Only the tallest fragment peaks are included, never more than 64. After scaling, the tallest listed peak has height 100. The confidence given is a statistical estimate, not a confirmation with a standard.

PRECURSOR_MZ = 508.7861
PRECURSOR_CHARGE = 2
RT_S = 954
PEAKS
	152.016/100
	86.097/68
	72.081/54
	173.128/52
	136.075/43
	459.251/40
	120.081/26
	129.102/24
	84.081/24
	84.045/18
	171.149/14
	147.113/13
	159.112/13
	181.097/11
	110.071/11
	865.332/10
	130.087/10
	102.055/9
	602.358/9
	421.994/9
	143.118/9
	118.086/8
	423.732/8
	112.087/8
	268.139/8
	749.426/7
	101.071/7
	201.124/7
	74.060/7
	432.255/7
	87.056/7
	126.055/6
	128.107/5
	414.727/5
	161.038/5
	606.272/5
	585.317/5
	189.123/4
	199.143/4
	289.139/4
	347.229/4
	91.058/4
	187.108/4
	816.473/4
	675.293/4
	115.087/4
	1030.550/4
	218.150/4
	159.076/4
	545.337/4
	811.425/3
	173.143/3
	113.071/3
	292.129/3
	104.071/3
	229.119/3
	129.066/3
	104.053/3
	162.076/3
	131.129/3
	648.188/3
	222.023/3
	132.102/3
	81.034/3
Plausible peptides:
1) [Gln->pyro-Glu]-QRFGLSRAV (99%)
PTMs: cyclisation to pyroglutamate on the N-terminus
Protein match: Cytoplasmic 60S subunit biogenesis factor ZNF622 (ZNF622, Q969S3)
Protein positions: 402-410
Observed mass: 1015.558 Da
Residues whose order the peaks leave open: Q1-R2, S6-R7
Peaks accounted for: 118.086: y1; 189.123: y2; 432.255: y4; 545.337: y5; 602.358: y6; 749.426: y7; 268.139: b2; 585.317: b5; 414.727: b7++; 811.425: b7-NH3; 84.045: a1; 72.081: immonium V; 86.097: immonium L/I; 101.071: immonium Q; 112.087: immonium R-NH3; 120.081: immonium F

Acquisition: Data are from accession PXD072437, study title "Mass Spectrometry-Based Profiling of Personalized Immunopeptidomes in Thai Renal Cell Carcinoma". The biological material was derived from Homo sapiens. The sample: material: kidney tumour tissue; clinical group: renal cell carcinoma; extract: HLA class I immunopeptides (W6/32 immunoprecipitation); fraction: 2. The peptides under study were measured in the absence of a protease digestion step. The mass spectrometer was Q Exactive HF.